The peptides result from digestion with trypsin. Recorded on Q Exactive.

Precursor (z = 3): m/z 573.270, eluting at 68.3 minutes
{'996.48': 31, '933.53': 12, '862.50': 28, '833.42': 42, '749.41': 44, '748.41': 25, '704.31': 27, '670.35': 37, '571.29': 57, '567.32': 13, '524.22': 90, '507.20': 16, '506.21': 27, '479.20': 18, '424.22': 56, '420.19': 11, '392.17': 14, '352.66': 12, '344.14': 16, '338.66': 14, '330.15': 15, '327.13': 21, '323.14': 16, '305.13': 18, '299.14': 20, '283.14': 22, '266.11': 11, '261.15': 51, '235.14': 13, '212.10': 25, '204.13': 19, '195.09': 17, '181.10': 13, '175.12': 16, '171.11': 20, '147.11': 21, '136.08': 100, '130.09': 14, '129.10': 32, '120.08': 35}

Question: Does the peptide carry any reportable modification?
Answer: No modifications to list.

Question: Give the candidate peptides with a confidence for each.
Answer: HGQSNPTYYVFYGGK - 99%

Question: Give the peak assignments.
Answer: 120.08 is imm. F | 129.10 is y1-H2O | 130.09 is y1-NH3 | 136.08 is imm. Y | 147.11 is y1 | 195.09 is b2 | 204.13 is y2 | 212.10 is internal-NP | 261.15 is y3 | 299.14 is internal-YY-CO | 305.13 is b3-H2O | 323.14 is b3 | 327.13 is internal-YY | 352.66 is b7-H2O^2 | 392.17 is b4-H2O | 424.22 is y4 | 506.21 is b5-H2O | 507.20 is b5-NH3 | 524.22 is b5 | 571.29 is y5 | 670.35 is y6 | 704.31 is b7-H2O | 833.42 is y7 | 996.48 is y8

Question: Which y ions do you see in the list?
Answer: y1, y2, y3, y4, y5, y6, y7 and y8.

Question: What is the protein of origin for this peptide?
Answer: ACAD10 (MEDL_20494, A0A8S3RDD0), residues 225 to 239 (shared; other genes: 1).